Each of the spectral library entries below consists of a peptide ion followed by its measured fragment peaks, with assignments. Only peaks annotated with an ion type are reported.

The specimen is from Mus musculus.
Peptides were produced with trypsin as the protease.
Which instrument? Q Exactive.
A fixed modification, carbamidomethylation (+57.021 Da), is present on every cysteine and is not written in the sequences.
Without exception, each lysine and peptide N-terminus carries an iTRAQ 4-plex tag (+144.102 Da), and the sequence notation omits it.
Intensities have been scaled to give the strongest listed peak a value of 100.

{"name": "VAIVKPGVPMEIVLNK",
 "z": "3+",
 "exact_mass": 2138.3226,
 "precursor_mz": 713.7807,
 "peak_list": [[145.108,78,"intact tag"],[216.182,16,"a1"],[244.177,28,"b1"],[254.150,9,"int. PGV"],[291.215,100,"y1"],[315.214,23,"b2"],[358.142,29,"int. PME"],[388.231,9,"y2-NH3"],[400.286,20,"b5 2+"],[405.257,57,"y2"],[428.299,27,"b3"],[440.299,21,"b6-NH3 2+"],[471.226,16,"int. PMEI"],[477.323,29,"b7 2+"],[518.342,42,"y3"],[526.858,18,"b8 2+"],[556.394,12,"int. AIVK"],[570.292,9,"int. PMEIV"],[617.412,24,"y4"],[705.426,16,"b11 2+"],[730.493,11,"y5"],[799.564,17,"b5"],[1087.631,20,"y8"]]}
Posterior probability: 99%

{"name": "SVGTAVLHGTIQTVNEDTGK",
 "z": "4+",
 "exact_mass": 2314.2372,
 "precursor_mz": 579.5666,
 "peak_list": [[110.071,48,"immonium H"],[145.108,42,"intact tag"],[232.141,20,"b1"],[274.188,14,"y1-NH3"],[291.215,100,"y1"],[348.236,62,"y2"],[431.273,21,"y3-H2O"],[449.284,58,"y3"],[455.267,17,"b8 2+"],[483.778,29,"b9 2+"],[525.296,45,"b10-H2O 2+"],[534.303,67,"b10 2+"],[560.317,19,"b5"],[564.314,37,"y4"],[581.839,26,"b11-H2O 2+"],[590.844,27,"b11 2+"],[654.873,33,"b12 2+"],[659.385,26,"b6"],[693.357,14,"y5"],[696.393,55,"b13-H2O 2+"],[772.471,22,"b7"],[807.396,41,"y6"]]}
Posterior probability: 98%

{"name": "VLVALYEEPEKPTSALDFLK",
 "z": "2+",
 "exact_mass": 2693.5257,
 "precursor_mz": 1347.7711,
 "peak_list": [[136.076,2,"immonium Y"],[145.108,22,"intact tag"],[216.182,7,"a1"],[244.177,27,"b1"],[284.198,3,"int. LVA"],[291.215,32,"y1"],[293.113,2,"int. YE"],[329.268,3,"a2"],[357.176,3,"int. PTSA"],[357.261,54,"b2"],[370.259,3,"int. KP"],[402.246,5,"int. EK"],[404.298,18,"y2"],[422.154,3,"int. YEE"],[428.335,17,"a3"],[456.330,65,"b3"],[471.304,6,"int. KPT"],[481.289,2,"int. PEK-H2O"],[499.298,11,"int. PEK"],[499.371,2,"a4"],[527.367,100,"b4"],[551.367,23,"y3"],[612.457,5,"a5"],[640.451,28,"b5"],[666.396,12,"y4"],[779.480,4,"y5"],[803.514,7,"b6"],[817.471,4,"y12 2+"],[850.514,3,"y6"],[932.552,5,"b7"],[937.547,6,"y7"],[1061.593,2,"b8"],[1117.632,4,"y9-H2O"],[1135.648,18,"y9"],[1407.840,3,"y10"],[1633.928,5,"y12"],[1634.934,6,"y12 13C"]]}
Posterior probability: 99%

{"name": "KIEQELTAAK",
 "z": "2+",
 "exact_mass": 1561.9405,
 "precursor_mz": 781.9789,
 "peak_list": [[145.108,47,"intact tag"],[215.139,7,"int. LT"],[291.214,100,"y1"],[362.252,52,"y2"],[417.307,25,"b1"],[433.289,37,"y3"],[458.768,11,"b5 2+"],[502.396,17,"a2"],[506.309,16,"b6-H2O 2+"],[515.313,13,"b6 2+"],[530.391,20,"b2"],[534.338,31,"y4"],[556.828,8,"b7-H2O 2+"],[557.330,10,"b7-NH3 2+"],[647.421,13,"y5"],[659.434,27,"b3"],[759.496,11,"a4"],[776.465,12,"y6"],[787.492,26,"b4"],[916.532,57,"b5"],[1029.618,25,"b6"],[1033.563,26,"y8"],[1112.657,18,"b7-H2O"],[1128.644,10,"y9-H2O"],[1130.678,8,"b7"],[1146.656,16,"y9"],[1201.696,12,"b8"]]}
Posterior probability: 99%